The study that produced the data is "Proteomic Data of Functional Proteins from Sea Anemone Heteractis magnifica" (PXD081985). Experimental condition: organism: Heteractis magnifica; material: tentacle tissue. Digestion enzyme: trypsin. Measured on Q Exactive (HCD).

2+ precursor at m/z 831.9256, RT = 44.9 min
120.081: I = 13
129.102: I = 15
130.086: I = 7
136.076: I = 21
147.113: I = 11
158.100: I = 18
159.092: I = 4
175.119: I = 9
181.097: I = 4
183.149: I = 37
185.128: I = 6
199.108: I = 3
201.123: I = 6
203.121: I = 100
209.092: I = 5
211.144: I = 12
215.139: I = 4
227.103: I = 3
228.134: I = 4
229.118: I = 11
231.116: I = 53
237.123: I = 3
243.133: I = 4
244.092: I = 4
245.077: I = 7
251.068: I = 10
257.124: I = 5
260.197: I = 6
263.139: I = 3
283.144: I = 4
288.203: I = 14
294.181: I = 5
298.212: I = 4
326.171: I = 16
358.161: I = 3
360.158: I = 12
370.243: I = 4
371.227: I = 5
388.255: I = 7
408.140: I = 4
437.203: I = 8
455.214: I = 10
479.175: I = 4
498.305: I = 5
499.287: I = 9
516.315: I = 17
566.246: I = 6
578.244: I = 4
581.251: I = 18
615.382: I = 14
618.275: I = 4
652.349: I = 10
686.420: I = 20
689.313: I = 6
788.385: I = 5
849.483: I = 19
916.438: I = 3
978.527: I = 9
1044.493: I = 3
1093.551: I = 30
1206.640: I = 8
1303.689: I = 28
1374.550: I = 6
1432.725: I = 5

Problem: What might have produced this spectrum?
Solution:
  MVEPIDEYAVQQLK | 0.99

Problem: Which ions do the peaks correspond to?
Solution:
  129.102 y1-H2O
  130.086 y1-NH3
  136.076 imm Y
  147.113 y1
  183.149 int. PI-CO
  199.108 int. EP-CO
  201.123 int. VE-CO
  203.121 a2
  209.092 int. EP-H2O
  211.144 int. PI
  227.103 int. EP
  228.134 int. VQ
  229.118 int. VE
  231.116 b2
  245.077 int. DE
  257.124 int. QQ
  260.197 y2
  326.171 int. VEP
  358.161 int. IDE
  360.158 b3
  370.243 y3-H2O
  371.227 y3-NH3
  388.255 y3
  408.140 int. DEY
  455.214 int. EPID
  479.175 int. DEYA
  498.305 y4-H2O
  499.287 y4-NH3
  516.315 y4
  615.382 y5
  618.275 int. PIDEY
  652.349 y11++
  686.420 y6
  689.313 int. PIDEYA
  849.483 y7
  978.527 y8
  1093.551 y9
  1206.640 y10
  1303.689 y11
  1432.725 y12

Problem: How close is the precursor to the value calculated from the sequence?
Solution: +1.9 ppm, based on a calculated m/z of 831.9240.

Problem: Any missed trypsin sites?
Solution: None.

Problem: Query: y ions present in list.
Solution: y1, y2, y3, y4, y5, y6, y7, y8, y9, y10, y11 and y12.

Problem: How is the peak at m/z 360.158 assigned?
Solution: At m/z 360.158: b3, corresponding to the first 3 residues (MVE), charge 1+.